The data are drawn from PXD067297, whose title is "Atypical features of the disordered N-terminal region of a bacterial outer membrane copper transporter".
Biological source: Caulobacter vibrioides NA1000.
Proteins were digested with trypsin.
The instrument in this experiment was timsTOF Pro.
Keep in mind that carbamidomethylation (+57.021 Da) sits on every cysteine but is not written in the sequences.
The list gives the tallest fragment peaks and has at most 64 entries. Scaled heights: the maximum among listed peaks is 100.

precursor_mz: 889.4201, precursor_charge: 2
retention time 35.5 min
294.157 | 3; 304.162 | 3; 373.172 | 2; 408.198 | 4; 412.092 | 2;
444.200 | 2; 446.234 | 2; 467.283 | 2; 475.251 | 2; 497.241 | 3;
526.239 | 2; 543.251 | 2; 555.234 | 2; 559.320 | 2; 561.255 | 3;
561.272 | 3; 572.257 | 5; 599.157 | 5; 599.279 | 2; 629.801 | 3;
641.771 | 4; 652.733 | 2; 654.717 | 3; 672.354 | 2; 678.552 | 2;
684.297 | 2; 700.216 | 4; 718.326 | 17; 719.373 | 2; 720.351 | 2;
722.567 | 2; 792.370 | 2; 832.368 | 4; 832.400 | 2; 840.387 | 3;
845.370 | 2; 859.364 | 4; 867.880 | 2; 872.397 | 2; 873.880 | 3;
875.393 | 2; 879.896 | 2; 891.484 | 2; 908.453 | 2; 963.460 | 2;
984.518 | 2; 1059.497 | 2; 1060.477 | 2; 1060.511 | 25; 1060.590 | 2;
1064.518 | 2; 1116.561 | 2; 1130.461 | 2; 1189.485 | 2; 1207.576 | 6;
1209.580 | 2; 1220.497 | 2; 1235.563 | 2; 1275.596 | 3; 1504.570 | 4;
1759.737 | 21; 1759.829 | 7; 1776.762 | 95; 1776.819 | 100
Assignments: y_2 (304.162), y_7 (832.400), y_8 (963.460), y_9 (1060.511), y_10 (1207.576), b_3 (294.157), b_4 (408.198), b_6 (718.326), b_9 (1059.497)
Top candidate: VGHNYFPMIVNSDER (confident)
Mods: none
Calculated mass: 1776.8254 Da
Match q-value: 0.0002
Protein: Membrane alanine aminopeptidase (CCNA_01202, A0A0H3C5Y0)
Position in protein: 449-463
Observed mass: 1776.826 Da
Cleavage: one end was not made by the enzyme
Order not shown by the fragments: V1-H3, V10-D13, E14-R15